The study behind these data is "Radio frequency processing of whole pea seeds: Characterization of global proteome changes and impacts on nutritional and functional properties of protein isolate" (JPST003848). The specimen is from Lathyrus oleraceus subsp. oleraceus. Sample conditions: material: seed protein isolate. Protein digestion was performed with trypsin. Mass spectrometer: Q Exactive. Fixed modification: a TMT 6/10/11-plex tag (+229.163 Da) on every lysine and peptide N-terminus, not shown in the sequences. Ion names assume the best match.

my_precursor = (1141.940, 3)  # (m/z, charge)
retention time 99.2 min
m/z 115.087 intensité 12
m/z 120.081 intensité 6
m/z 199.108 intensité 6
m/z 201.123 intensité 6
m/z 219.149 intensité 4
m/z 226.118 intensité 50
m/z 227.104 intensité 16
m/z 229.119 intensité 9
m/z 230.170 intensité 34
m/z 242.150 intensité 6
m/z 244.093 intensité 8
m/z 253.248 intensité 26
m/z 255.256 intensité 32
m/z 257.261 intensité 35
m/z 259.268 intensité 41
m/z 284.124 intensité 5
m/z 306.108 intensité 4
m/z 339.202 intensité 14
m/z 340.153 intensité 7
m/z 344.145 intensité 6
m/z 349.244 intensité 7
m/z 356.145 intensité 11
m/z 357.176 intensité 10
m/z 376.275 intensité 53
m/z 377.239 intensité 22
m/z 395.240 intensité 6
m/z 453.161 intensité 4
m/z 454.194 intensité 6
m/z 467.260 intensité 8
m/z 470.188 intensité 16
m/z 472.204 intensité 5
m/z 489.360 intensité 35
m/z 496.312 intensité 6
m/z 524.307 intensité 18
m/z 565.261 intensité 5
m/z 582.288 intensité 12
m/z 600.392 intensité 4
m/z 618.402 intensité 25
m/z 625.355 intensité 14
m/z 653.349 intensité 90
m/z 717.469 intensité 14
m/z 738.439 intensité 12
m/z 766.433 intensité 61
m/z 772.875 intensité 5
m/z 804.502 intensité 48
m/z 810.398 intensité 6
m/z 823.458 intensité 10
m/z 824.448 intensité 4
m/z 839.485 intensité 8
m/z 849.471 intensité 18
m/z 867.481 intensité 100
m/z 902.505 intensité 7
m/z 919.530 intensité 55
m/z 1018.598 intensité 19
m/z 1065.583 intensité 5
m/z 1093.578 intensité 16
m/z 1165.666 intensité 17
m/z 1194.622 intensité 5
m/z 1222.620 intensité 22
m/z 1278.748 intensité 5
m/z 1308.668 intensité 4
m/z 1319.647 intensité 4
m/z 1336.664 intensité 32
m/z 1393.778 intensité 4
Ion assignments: 120.081 imm(F), 199.108 internal TP, 201.123 internal DL-CO, 226.118 internal PQ, 227.104 internal PE, 229.119 internal DL, 230.170 tag ion, 242.150 internal QL, 244.093 internal EN, 339.202 internal PQL, 344.145 internal DLD, 349.244 a1, 356.145 internal PEE, 357.176 internal LQD, 376.275 y1, 377.239 b1, 467.260 internal PQLQ, 470.188 internal PEEN, 472.204 internal QDLD, 489.360 y2, 496.312 a2, 524.307 b2, 582.288 internal PQLQD, 600.392 y3-H2O, 618.402 y3, 625.355 a3, 653.349 b3, 717.469 y4, 738.439 a4, 766.433 b4, 804.502 y5, 839.485 a5, 849.471 b5-H2O, 867.481 b5, 902.505 y6-NH3, 919.530 y6, 1018.598 y7, 1065.583 a7, 1093.578 b7, 1165.666 y8, 1194.622 a8, 1222.620 b8, 1278.748 y9, 1308.668 a9, 1319.647 b9-NH3, 1336.664 b9, 1393.778 y10
Candidate sequences:
* FFEITPEENPQLQDLDIFVN[Deamidated]SVEIK | firm, 99%
PTMs: deamidation on N20
Calculated monoisotopic mass: 3422.7903 Da
Explained intensity: 82%
Backbone bonds with an ion: 18 of 24
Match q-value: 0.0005
Neutral mass: 3422.798 Da
Order not fixed by the main ion series: P6-E7, P10-L15